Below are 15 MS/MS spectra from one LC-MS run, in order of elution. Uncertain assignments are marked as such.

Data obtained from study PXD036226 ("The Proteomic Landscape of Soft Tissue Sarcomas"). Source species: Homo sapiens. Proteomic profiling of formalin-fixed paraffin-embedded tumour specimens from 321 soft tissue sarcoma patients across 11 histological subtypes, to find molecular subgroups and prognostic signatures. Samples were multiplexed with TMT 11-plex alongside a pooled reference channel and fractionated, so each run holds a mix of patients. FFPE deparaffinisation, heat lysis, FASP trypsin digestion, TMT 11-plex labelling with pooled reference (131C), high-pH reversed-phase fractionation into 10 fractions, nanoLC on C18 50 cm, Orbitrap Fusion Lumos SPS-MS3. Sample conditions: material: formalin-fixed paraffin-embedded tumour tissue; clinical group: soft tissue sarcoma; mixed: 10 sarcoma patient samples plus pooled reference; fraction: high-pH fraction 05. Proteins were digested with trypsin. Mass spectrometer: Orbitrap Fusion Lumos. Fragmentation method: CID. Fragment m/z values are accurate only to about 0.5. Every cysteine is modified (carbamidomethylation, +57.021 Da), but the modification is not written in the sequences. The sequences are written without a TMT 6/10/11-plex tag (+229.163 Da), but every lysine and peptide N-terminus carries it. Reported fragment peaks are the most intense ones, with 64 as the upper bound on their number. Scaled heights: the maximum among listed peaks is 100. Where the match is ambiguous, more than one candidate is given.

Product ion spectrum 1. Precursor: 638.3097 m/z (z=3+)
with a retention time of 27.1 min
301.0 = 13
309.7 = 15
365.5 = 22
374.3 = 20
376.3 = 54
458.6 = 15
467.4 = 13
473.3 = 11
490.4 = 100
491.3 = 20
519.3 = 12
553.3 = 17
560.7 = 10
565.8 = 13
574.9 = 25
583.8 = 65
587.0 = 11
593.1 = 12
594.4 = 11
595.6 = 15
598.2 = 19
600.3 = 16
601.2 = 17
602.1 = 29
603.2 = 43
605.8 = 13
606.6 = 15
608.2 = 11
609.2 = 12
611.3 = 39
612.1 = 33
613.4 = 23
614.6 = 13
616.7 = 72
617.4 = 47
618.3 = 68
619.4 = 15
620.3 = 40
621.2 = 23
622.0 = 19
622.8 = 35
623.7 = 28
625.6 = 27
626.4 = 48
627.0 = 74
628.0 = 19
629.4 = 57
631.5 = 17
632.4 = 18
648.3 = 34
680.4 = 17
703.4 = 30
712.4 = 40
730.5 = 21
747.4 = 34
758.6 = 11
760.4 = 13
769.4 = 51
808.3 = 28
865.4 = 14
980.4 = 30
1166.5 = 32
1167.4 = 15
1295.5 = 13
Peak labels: 376.3: y1+ +K; 490.4: y2+ +N; 618.3: y3+ +Q; 309.7: y3++; 747.4: y4+ +E; 374.3: y4++; 467.4: y6++ +GE; 553.3: y8++ +GD; 617.4: y9++ +Q; 680.4: b4+; 808.3: b5+ +Q; 865.4: b6+ +G; 980.4: b7+ +D; 519.3: b8++ +G; 1166.5: b9+ +E; 583.8: b9++; 1295.5: b10+ +E; 648.3: b10++; 712.4: b11++ +Q; 769.4: b12++ +N; 473.3: y2-NH3+; 574.9: b9-H2O++; 703.4: b11-H2O++; 760.4: b12-H2O++; 632.4: parent-H2O+++; 491.3: y2+ iso1; 619.4: y3+ iso1; 1167.4: b9+ iso1
Possible identities:
#1 TSDM[Oxidation]QGDGEEQNK (prob. 99%)
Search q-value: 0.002

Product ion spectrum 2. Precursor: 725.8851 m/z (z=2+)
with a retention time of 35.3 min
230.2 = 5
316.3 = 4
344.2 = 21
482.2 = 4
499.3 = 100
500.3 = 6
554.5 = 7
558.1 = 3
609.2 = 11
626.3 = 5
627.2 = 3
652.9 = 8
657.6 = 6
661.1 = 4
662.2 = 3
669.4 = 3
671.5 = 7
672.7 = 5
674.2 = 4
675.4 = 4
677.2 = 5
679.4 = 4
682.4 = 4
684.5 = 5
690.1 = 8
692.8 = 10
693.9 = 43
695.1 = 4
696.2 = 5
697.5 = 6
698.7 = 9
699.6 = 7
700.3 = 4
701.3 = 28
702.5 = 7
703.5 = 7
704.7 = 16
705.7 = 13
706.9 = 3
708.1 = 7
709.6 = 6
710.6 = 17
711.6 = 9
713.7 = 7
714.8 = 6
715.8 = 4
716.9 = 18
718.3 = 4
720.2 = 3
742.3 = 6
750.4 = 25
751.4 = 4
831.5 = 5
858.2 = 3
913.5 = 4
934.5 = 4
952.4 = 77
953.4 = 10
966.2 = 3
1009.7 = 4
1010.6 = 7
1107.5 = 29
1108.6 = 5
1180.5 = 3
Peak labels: 499.3: y4+; 701.3: y6+ +SD; 913.5: y8+ +PN[Deamidated]; 1010.6: y9+ +P; 1107.5: y10+ +P; 344.2: b1+ +N; 750.4: b5+; 952.4: b7+ +SD; 482.2: y4-NH3+; 934.5: b7-H2O+; 316.3: a1+; 716.9: parent-H2O++; 500.3: y4+ iso1; 702.5: y6+ iso1; 751.4: b5+ iso1; 953.4: b7+ iso1; 1108.6: y10+ iso1
Possible identities:
#1 NPPPN[Deamidated]SDPNLR (prob. 99%)
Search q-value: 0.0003

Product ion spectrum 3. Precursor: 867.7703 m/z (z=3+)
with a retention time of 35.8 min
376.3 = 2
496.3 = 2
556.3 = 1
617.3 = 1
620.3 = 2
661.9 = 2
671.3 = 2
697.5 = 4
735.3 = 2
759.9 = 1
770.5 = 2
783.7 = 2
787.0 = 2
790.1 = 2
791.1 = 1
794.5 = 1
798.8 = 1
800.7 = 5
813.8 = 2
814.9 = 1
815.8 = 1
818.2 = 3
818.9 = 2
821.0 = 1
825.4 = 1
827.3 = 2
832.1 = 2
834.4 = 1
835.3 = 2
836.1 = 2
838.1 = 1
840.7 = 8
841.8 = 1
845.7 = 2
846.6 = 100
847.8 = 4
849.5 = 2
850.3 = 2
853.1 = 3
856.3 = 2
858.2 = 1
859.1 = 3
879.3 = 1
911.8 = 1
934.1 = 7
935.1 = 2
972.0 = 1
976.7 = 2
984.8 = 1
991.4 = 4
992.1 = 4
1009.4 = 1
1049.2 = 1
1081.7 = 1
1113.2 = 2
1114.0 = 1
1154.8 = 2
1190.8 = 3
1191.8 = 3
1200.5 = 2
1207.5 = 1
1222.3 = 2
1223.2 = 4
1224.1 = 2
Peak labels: 661.9: y7++; 934.1: y12++; 735.3: b4+; 818.2: b5-H2O+
Possible identities:
#1 M[Oxidation]QN[Deamidated]DTAENETTEKEEK (prob. 50%)
#2 M[Oxidation]Q[Deamidated]NDTAENETTEKEEK (prob. 15%)
The fragments leave the site open.

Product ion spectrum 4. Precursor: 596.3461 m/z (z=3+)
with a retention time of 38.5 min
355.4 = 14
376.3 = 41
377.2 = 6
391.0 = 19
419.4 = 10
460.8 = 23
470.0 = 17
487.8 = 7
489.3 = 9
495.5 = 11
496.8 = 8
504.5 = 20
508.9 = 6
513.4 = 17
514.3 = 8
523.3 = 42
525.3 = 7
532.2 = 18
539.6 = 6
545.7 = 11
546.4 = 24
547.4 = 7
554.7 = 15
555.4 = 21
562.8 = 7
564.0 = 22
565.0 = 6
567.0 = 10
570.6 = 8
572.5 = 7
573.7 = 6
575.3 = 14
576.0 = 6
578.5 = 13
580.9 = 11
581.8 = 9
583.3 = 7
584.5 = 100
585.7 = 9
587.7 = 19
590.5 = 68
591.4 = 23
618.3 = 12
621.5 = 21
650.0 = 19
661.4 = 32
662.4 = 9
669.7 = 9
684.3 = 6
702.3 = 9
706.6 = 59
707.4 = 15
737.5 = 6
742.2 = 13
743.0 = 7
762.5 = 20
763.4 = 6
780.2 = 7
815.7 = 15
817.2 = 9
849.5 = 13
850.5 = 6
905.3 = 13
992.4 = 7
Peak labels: 376.3: y1+ +K; 489.3: y2+ +I; 546.4: y3+ +G; 661.4: y4+ +N[Deamidated]; 762.5: y5+ +T; 849.5: y6+ +S; 575.3: y10++; 525.3: b3+ +TGH; 355.4: b5++ +IA; 391.0: b6++ +A; 419.4: b7++ +G; 470.0: b8++ +T; 513.4: b9++ +S; 564.0: b10++ +T; 621.5: b11++ +N[Deamidated]; 650.0: b12++ +G; 706.6: b13++ +I; 504.5: y8++ or b9-H2O++; 590.5: parent-H2O+++; 377.2: y1+ iso1; 547.4: y3+ iso1; 662.4: y4+ iso1; 763.4: y5+ iso1; 850.5: y6+ iso1
Possible identities:
#1 TGHIAAGTSTN[Deamidated]GIK (prob. 99%)
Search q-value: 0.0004

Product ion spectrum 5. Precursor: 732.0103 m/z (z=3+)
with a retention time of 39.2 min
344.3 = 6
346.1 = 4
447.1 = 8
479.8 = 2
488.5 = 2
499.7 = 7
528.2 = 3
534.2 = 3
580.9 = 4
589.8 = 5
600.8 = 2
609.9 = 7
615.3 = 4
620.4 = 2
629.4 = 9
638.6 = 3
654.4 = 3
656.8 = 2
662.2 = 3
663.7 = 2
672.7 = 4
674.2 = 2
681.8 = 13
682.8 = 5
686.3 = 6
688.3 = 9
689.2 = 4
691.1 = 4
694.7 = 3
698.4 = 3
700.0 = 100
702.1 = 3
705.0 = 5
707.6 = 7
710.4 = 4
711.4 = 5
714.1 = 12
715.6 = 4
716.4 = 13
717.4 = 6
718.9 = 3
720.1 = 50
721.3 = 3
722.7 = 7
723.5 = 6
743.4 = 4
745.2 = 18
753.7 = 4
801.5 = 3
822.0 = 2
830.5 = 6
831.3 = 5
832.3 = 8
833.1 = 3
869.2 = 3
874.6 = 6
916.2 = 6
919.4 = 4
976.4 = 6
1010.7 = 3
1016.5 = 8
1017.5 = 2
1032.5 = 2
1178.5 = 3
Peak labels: 346.1: y3+ +GNR; 447.1: y4+ +T; 534.2: y5+ +S; 688.3: y7+ +PG; 745.2: y8+ +G; 832.3: y9+ +S; 919.4: y10+ +S; 976.4: y11+ +G; 1178.5: y13+ +N[Deamidated]S; 589.8: y13++; 528.2: b3+ +NPS; 615.3: b4+ +S; 686.3: b5+ +A; 743.4: b6+ +G; 830.5: b7+ +S; 1016.5: b8+ +W; 681.8: b12++; 629.4: b11-H2O++; 716.4: b13-H2O++; 689.2: y7+ iso1; 833.1: y9+ iso1; 1017.5: b8+ iso1
Possible identities:
#1 NPSSAGSWN[Deamidated]SGSSGPGSTGNR (prob. 95%)
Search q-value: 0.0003

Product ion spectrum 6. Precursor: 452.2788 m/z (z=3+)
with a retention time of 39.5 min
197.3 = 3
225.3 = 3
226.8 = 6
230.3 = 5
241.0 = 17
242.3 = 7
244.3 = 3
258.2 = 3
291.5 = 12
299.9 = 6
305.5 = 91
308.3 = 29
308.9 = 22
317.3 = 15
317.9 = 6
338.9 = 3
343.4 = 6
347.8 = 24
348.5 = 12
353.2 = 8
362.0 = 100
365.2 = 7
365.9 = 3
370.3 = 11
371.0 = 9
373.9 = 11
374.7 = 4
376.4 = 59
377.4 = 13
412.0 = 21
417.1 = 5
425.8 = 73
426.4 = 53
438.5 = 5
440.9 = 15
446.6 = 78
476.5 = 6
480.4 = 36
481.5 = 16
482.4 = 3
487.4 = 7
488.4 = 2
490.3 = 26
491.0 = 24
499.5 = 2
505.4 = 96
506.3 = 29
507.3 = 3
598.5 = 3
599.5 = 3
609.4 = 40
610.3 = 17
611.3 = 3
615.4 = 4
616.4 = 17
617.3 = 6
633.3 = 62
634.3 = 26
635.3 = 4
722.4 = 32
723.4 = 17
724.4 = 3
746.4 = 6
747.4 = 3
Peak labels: 376.4: y1+ +K; 505.4: y2+ +E; 633.3: y3+ +Q; 317.3: y3++; 746.4: y4+ +L; 373.9: y4++; 343.4: b1+ +L; 480.4: b2+ +H; 609.4: b3+ +E; 305.5: b3++; 722.4: b4+ +L; 362.0: b4++; 425.8: b5++ +Q; 490.3: b6++ +E; 487.4: y2-H2O+; 615.4: y3-H2O+; 616.4: y3-NH3+; 446.6: parent-H2O+++; 377.4: y1+ iso1; 506.3: y2+ iso1; 610.3: b3+ iso1; 617.3: y3-NH3+ iso1; 634.3: y3+ iso1; 723.4: b4+ iso1; 747.4: y4+ iso1
Possible identities:
#1 LHELQEK (prob. 85%)

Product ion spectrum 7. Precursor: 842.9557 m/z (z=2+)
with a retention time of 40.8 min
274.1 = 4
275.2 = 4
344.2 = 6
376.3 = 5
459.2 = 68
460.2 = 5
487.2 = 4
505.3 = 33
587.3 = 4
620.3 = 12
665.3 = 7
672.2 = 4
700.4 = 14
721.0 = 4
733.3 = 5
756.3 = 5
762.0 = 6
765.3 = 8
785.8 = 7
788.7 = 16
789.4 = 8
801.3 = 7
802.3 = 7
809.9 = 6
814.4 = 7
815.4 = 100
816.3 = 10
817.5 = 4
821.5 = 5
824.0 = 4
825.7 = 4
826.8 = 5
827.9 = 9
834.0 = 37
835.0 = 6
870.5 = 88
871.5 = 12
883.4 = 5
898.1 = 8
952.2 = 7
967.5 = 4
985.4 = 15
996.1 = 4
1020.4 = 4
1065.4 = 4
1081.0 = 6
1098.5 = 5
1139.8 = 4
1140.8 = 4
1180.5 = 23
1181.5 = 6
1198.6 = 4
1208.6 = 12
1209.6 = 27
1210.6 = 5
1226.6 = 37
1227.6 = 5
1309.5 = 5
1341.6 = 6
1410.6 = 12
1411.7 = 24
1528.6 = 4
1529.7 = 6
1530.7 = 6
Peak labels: 376.3: y1+ +K; 505.3: y2+ +E; 620.3: y3+ +D; 733.3: y4+ +I; 870.5: y5+ +H; 985.4: y6+ +D; 1098.5: y7+ +I; 1226.6: y8+ +Q; 1341.6: y9+ +N[Deamidated]; 344.2: b1+ +N; 459.2: b2+ +N[Deamidated]; 587.3: b3+ +Q; 700.4: b4+ +I; 815.4: b5+ +D; 1065.4: b7+ +HI; 1180.5: b8+ +D; 1309.5: b9+ +E; 487.2: y2-H2O+; 967.5: y6-H2O+; 1208.6: y8-H2O+; 1209.6: y8-NH3+; 834.0: parent-H2O++; 460.2: b2+ iso1; 816.3: b5+ iso1; 871.5: y5+ iso1; 1181.5: b8+ iso1; 1210.6: y8-NH3+ iso1; 1227.6: y8+ iso1
Possible identities:
#1 NN[Deamidated]QIDHIDEK (prob. 98%)
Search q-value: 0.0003

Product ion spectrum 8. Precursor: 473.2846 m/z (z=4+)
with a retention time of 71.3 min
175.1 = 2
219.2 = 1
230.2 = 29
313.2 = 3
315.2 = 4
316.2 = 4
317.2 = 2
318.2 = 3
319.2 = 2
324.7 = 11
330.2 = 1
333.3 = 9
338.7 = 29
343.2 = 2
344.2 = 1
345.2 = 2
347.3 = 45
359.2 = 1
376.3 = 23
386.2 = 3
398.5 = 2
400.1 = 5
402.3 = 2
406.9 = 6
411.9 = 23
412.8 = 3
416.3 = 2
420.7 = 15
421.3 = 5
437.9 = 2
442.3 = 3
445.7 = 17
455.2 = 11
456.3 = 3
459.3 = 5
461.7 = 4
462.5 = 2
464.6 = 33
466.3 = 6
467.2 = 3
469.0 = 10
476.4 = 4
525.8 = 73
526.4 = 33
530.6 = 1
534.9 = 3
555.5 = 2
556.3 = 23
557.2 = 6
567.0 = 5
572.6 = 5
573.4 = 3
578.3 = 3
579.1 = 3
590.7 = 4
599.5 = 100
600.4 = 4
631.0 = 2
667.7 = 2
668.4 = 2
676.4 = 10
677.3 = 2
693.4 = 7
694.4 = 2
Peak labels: none made
Possible identities: not identified

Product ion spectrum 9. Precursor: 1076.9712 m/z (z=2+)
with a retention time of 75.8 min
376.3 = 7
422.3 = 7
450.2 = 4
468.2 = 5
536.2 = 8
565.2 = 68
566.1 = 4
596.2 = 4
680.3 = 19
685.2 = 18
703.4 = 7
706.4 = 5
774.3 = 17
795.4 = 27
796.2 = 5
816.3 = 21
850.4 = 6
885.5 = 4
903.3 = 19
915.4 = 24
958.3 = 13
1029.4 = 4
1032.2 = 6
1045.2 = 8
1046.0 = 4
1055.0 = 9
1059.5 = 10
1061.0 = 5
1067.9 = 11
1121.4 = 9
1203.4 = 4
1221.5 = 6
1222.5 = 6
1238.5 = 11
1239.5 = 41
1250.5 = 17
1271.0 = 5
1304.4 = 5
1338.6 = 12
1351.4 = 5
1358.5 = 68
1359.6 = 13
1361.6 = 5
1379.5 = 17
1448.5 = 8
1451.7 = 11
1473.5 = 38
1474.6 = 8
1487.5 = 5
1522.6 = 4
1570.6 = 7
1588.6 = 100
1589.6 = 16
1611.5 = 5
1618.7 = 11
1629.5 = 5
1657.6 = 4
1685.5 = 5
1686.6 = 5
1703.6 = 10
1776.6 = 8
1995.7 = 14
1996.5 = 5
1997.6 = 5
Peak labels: 774.3: y6+; 903.3: y7+ +E; 1358.5: y10+ +YYE; 1473.5: y11+ +D; 1588.6: y12+ +D; 1703.6: y13+ +N[Deamidated]; 450.2: b2+ +GY; 565.2: b3+ +N[Deamidated]; 680.3: b4+ +D; 795.4: b5+ +D; 958.3: b6+ +Y; 1121.4: b7+ +Y; 1250.5: b8+ +E; 1379.5: b9+ +E; 1629.5: b11+ +SY; 1776.6: b12+ +F; 1570.6: y12-H2O+; 1685.5: y13-H2O+; 1361.6: b9-H2O+; 1448.5: b10-H2O+; 1611.5: b11-H2O+; 422.3: a2+; 1222.5: a8+; 1351.4: a9+; 1067.9: parent-H2O++; 566.1: b3+ iso1; 796.2: b5+ iso1; 1359.6: y10+ iso1; 1474.6: y11+ iso1; 1589.6: y12+ iso1
Possible identities:
#1 GYN[Deamidated]DDYYEESYFTTR (prob. 99%)
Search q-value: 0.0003

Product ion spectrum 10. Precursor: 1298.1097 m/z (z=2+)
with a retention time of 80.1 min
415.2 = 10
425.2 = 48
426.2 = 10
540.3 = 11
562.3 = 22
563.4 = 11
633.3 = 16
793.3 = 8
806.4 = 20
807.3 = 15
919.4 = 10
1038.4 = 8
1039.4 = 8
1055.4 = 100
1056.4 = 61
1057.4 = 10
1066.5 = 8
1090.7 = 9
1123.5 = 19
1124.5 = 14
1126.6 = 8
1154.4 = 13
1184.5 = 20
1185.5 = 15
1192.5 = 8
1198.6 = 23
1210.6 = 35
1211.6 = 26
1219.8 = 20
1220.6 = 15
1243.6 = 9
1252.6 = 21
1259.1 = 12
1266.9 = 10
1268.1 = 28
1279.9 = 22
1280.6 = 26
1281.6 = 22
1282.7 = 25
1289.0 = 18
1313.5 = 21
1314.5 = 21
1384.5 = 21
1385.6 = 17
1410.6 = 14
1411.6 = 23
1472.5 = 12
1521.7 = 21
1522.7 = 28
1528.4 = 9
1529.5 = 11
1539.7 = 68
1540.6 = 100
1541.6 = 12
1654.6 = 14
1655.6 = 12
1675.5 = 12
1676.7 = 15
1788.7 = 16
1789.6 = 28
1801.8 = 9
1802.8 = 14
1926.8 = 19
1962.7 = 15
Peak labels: 425.2: y3+ +HLR; 540.3: y4+ +D; 806.4: y6+ +HE; 919.4: y7+ +I; 1066.5: y8+ +F; 1123.5: y9+ +G; 1210.6: y10+ +S; 1281.6: y11+ +A; 1410.6: y12+ +E; 1539.7: y13+ +E; 1654.6: y14+ +D; 1801.8: y15+ +F; 1090.7: y18++ +FAC; 415.2: b2+ +NA; 562.3: b3+ +F; 633.3: b4+ +A; 793.3: b5+ +C; 1055.4: b7+ +FD; 1184.5: b8+ +E; 1313.5: b9+ +E; 1384.5: b10+ +A; 1788.7: b14+; 1192.5: y10-H2O+; 1521.7: y13-H2O+; 1522.7: y13-NH3+; 1038.4: b7-NH3+; 426.2: y3+ iso1; 563.4: b3+ iso1; 1056.4: b7+ iso1; 1124.5: y9+ iso1; 1185.5: b8+ iso1; 1211.6: y10+ iso1; 1314.5: b9+ iso1; 1385.6: b10+ iso1; 1655.6: y14+ iso1
Possible identities:
#1 NAFACFDEEASGFIHEDHLR via the M+1 peak (prob. 98%)
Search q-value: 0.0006

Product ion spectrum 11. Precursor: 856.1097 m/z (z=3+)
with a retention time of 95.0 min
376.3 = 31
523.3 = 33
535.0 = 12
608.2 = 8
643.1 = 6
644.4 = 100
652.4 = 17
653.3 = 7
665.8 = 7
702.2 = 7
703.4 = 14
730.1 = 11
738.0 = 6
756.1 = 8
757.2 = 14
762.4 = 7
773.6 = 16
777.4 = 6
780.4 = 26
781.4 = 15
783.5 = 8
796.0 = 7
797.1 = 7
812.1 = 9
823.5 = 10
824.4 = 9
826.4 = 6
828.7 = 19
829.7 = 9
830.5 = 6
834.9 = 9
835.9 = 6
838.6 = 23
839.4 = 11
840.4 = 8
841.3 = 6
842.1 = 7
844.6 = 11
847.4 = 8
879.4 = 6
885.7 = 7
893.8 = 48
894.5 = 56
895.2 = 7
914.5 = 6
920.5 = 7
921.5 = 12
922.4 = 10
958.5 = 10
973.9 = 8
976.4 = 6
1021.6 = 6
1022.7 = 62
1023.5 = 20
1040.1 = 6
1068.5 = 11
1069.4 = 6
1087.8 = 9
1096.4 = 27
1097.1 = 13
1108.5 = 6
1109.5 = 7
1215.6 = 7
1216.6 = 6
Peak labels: 376.3: y1+ +K; 523.3: y2+ +F; 652.4: y3+ +E; 780.4: y4+ +Q; 1021.6: y6+ +QI; 1108.5: y7+ +S; 823.5: y11++; 703.4: b5+; 921.5: b7+ +FA; 1068.5: b8+ +M[Oxidation]; 535.0: b8++; 1215.6: b9+ +F; 608.2: b9++; 665.8: b10++ +D; 730.1: b11++ +Q; 773.6: b12++ +S; 1022.7: b16++; 1096.4: b17++ +F; 762.4: y4-H2O+; 893.8: b14++ or y5+; 653.3: y3+ iso1; 781.4: y4+ iso1; 1069.4: b8+ iso1; 1216.6: b9+ iso1
Possible identities:
#1 ATSN[Deamidated]VFAM[Oxidation]FDQSQIQEFK (prob. 90%)
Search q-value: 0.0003

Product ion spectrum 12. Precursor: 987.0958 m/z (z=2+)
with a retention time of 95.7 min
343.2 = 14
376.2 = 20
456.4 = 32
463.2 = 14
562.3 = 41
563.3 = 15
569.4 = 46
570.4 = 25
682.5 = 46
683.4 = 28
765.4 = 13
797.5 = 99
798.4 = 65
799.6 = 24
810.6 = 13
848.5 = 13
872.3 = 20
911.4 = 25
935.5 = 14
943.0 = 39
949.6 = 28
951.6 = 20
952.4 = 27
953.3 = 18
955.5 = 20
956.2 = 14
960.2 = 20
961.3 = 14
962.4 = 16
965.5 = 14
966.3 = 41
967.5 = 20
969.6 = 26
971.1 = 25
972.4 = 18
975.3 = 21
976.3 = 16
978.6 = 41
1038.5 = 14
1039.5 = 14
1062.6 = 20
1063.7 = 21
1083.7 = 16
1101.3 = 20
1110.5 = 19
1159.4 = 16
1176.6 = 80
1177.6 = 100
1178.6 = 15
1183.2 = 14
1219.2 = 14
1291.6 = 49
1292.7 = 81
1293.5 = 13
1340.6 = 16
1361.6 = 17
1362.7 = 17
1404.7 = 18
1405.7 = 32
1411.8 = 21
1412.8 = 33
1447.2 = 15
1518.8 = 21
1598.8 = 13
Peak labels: 376.2: y1+ +K; 463.2: y2+ +S; 562.3: y3+ +V; 1062.6: y9+; 1176.6: y10+ +N; 1291.6: y11+ +N[Deamidated]; 1404.7: y12+ +I; 343.2: b1+ +L; 456.4: b2+ +L; 569.4: b3+ +L; 682.5: b4+ +I; 797.5: b5+ +N[Deamidated]; 911.4: b6+ +N; 1039.5: b8+ +AG; 1411.8: b12+; 965.5: b7-NH3+; 563.3: y3+ iso1; 798.4: b5+ iso1
Possible identities:
#1 LLLIN[Deamidated]NAGSLGDVSK (prob. 95%)
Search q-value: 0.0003

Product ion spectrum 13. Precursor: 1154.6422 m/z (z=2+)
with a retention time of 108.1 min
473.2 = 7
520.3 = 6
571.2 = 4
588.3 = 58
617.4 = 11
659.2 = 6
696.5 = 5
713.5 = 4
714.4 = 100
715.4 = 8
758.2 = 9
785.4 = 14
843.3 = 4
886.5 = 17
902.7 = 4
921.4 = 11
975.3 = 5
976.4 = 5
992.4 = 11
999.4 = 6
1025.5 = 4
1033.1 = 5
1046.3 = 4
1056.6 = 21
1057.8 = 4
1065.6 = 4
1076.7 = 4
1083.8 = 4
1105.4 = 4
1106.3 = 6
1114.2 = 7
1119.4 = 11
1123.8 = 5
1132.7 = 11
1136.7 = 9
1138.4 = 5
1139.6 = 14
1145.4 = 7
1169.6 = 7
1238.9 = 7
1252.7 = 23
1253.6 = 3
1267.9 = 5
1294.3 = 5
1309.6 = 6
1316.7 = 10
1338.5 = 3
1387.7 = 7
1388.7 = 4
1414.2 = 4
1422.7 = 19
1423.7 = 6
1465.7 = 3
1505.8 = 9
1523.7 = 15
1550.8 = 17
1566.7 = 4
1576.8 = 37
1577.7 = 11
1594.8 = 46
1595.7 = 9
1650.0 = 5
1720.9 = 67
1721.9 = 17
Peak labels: 520.3: y3+ +GSK; 617.4: y4+ +P; 714.4: y5+ +P; 785.4: y6+ +A; 886.5: y7+ +T; 1056.6: y9+ +GL; 1169.6: y10+ +L; 1316.7: y11+ +F; 1387.7: y12+ +A; 1550.8: y13+ +Y; 1650.0: y14+ +V; 1720.9: y15+ +A; 473.2: b2+ +EN; 588.3: b3+ +N[Deamidated]; 659.2: b4+ +A; 758.2: b5+ +V; 921.4: b6+ +Y; 992.4: b7+ +A; 1139.6: b8+ +F; 1252.7: b9+ +L; 1309.6: b10+ +G; 1422.7: b11+ +L; 1523.7: b12+ +T; 1594.8: b13+ +A; 696.5: y5-H2O+; 571.2: b3-NH3+; 1505.8: b12-H2O+; 1576.8: b13-H2O+; 1566.7: a13+; 715.4: y5+ iso1; 1057.8: y9+ iso1; 1253.6: b9+ iso1; 1388.7: y12+ iso1; 1423.7: b11+ iso1; 1577.7: b13-H2O+ iso1; 1595.7: b13+ iso1; 1721.9: y15+ iso1
Possible identities:
#1 ENN[Deamidated]AVYAFLGLTAPPGSK (prob. 95%)
#2 EN[Deamidated]NAVYAFLGLTAPPGSK (prob. 5%)
The fragments leave the site open.
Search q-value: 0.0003

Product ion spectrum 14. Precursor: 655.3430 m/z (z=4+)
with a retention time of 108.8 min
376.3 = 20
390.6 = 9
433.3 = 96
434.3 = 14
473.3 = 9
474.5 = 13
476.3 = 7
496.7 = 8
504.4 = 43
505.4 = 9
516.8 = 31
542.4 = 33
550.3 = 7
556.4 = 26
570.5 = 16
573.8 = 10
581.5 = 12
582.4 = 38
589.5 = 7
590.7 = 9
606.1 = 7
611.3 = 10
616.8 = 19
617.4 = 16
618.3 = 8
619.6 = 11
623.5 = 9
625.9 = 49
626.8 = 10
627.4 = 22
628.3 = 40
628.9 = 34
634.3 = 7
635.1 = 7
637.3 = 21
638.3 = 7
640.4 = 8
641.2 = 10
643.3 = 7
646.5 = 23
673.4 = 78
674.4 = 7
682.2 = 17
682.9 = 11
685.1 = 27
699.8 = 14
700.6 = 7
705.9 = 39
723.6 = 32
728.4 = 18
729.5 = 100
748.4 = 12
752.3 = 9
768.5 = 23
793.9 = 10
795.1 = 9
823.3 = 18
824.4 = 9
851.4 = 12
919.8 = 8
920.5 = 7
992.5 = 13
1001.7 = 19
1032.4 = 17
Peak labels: 376.3: y1+ +K; 433.3: y2+ +G; 504.4: y3+ +A; 617.4: y4+ +I; 542.4: y8++; 628.3: y10++ +DG; 685.1: y11++ +L; 728.4: y12++ +S; 793.9: y13++ +M; 589.5: b3+ +IMN[Deamidated]; 1032.4: b8+; 582.4: b9++ +M; 625.9: b10++ +S; 768.5: b13++ +LDG; 1001.7: b17++; 616.8: b10-H2O++; 673.4: b11-H2O++; 992.5: b17-H2O++; 434.3: y2+ iso1; 505.4: y3+ iso1
Possible identities:
#1 IMN[Deamidated]GEADAMSLDGGFVYIAGK (prob. 95%)
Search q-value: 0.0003

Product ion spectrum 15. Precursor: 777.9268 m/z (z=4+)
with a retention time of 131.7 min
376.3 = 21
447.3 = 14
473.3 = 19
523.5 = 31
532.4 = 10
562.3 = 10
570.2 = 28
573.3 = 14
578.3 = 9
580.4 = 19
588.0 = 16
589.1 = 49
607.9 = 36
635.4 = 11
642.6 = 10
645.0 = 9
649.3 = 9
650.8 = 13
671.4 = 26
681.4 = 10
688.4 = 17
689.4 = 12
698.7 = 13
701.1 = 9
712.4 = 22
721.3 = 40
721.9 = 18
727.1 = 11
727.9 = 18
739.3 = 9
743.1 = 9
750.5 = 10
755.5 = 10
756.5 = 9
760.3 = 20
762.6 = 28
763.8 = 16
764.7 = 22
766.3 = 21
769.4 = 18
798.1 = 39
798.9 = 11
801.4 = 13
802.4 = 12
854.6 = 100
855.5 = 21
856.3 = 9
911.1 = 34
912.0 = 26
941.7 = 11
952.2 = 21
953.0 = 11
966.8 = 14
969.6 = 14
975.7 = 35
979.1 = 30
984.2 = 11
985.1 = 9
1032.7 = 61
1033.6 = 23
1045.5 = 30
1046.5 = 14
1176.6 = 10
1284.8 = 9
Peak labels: 573.3: y5+; 688.4: y6+ +N[Deamidated]; 801.4: y7+ +L; 1045.5: y9+ +PF; 523.5: y9++; 580.4: y10++ +N; 645.0: y11++ +E; 762.6: b12++; 798.1: b13++ +A; 854.6: b14++ +I; 911.1: b15++ +I; 1032.7: b17++ +EN; 975.7: b16++ or b7+
Possible identities:
#1 LGDPAEYAHLVQAIIENPFLN[Deamidated]GEVIR (prob. 98%)
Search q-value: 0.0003